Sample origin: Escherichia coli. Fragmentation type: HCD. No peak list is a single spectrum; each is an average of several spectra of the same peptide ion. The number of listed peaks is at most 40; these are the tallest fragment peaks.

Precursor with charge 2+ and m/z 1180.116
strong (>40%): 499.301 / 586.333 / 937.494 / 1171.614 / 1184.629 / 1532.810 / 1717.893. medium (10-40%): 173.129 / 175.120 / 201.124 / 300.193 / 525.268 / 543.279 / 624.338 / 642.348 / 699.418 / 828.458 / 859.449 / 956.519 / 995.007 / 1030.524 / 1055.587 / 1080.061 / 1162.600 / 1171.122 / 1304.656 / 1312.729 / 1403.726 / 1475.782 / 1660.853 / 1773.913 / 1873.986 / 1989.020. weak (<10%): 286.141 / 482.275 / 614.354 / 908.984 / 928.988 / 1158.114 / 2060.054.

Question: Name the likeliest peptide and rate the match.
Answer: TVVADGVGQGYKEVQEISPNLR (prob. 0.99)

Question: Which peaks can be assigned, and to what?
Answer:
a2: 173.129
y1: 175.120
b2: 201.124
internal VAD: 286.141
b3: 300.193
y4-NH3: 482.275
y4: 499.301
b6-H2O: 525.268
b6: 543.279
y5: 586.333
a7: 614.354
b7-H2O: 624.338
b7: 642.348
y6: 699.418
y7: 828.458
y15++: 859.449
y16++: 908.984
y17-NH3++: 928.988
y17++: 937.494
y8: 956.519
y18++: 995.007
y19++: 1030.524
y9: 1055.587
y20++: 1080.061
precursor-H2O++: 1171.122
precursor-NH3++: 1171.614
y10: 1184.629
b13: 1304.656
y11: 1312.729
b14: 1403.726
y12: 1475.782
y13: 1532.810
y15: 1717.893
b17: 1773.913
y17: 1873.986
y18: 1989.020
y19: 2060.054

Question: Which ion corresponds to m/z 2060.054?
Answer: Assignment for m/z 2060.054: y19, i.e. the last 19 residues (ADGVGQGYKEVQEISPNLR), charge 1+.